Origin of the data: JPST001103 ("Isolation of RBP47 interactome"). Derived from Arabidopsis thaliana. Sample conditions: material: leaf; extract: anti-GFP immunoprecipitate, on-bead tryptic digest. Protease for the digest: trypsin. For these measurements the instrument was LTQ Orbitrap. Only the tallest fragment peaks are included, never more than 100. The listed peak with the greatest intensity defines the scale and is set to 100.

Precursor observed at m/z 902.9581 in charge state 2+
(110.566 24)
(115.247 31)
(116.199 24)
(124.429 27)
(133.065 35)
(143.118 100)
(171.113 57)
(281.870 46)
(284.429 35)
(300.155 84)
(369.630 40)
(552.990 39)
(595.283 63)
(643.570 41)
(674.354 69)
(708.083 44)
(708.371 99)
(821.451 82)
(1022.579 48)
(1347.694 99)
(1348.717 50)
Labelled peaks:
143.118	a(2)
171.113	b(2)
300.155	b(3)
595.283	y(5)
674.354	y(12)++
708.371	y(6)
821.451	y(7)
1347.694	y(12)
Shortlist:
  AVEASPNDSIILGEYAR	90%
Monoisotopic mass: 1803.9003 Da
Mass error: +0.8 ppm
Intensity explained: 57%
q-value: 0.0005